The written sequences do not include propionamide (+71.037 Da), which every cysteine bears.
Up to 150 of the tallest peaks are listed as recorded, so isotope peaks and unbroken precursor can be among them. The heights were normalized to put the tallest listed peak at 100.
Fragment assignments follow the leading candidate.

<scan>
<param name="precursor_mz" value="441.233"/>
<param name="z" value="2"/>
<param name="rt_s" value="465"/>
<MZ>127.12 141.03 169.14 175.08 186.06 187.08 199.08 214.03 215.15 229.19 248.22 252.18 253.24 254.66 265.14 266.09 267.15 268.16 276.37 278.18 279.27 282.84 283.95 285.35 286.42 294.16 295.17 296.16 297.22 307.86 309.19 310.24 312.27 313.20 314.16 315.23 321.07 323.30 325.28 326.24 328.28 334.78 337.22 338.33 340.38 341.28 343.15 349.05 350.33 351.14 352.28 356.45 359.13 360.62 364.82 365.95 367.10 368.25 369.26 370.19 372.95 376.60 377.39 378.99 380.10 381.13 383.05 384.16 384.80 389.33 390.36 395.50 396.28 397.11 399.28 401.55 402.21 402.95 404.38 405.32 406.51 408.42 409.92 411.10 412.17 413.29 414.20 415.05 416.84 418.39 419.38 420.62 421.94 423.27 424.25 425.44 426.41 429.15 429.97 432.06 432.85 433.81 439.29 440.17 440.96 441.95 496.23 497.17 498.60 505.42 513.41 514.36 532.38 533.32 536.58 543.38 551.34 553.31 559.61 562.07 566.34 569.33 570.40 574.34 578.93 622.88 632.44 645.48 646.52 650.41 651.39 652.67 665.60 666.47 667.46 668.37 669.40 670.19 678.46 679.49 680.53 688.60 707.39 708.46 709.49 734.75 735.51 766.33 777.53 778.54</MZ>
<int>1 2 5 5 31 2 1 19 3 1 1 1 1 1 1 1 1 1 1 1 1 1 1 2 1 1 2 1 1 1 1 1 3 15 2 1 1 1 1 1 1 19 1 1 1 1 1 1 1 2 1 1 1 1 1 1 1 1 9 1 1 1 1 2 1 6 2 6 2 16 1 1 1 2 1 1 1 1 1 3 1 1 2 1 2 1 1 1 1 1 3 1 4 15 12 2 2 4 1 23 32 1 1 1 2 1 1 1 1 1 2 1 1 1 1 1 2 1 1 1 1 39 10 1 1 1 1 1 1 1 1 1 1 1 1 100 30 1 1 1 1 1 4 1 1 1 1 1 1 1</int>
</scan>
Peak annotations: 668.37 = y6, 569.33 = y5, 186.06 = a2, 669.40 = y6 13C, 432.06 = prec-H2O(2+), 214.03 = b2, 334.78 = y6(2+), 313.20 = b3, 423.27 = y4-NH3, 369.26 = y3, 384.16 = y7(2+), 175.08 = y1, 707.39 = b7, 312.27 = y2, 551.34 = y5-H2O, 370.19 = y3 13C, 708.46 = b7 13C
Possible identities:
1) NVVEAGHR (99%)
PTMs: none | Formula: C36H60N14O12 | Calculated mass: 880.4515 Da | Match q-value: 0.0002 | Observed mass: 880.451 Da

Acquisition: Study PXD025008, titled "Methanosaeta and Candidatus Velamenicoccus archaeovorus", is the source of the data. Experimental condition: run type: fraction series; organism: Methanosaeta and Candidatus Velamenicoccus archaeovorus (enrichment culture); material: cells; medium: methanogenic medium with limonene as carbon source; extract: 10 000 S pellet (10kS cells); fraction: gel slice 02. The proteins underwent trypsin digestion. Instrument: LTQ Orbitrap Velos, CID. Fragment tolerance: 0.5 m/z.